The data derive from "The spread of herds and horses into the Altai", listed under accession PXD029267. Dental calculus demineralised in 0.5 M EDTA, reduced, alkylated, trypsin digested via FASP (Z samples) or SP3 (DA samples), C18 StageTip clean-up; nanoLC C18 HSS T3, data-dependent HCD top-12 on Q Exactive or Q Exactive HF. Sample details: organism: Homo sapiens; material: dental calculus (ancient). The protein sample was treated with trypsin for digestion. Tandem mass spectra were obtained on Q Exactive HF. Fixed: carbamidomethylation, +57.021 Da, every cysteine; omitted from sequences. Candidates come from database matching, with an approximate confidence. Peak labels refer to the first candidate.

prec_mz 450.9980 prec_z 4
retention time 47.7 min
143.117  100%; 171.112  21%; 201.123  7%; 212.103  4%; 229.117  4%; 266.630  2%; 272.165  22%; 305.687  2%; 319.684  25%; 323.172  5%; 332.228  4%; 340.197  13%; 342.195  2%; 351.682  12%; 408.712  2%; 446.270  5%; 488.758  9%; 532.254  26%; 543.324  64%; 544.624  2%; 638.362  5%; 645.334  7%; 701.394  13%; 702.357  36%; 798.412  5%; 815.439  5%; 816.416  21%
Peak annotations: b6 at 702.357 | b4 at 532.254 | b6(2+) at 351.682 | b5 at 645.334 | b5(2+) at 323.172 | b6-64 at 638.362 | b4(2+) at 266.630
Peptide matches:
#1 RLM(+15.99)DLGAPTIIVNNEK as its M+1 isotope 30%
Measured neutral mass: 1799.963 Da (M+1 peak)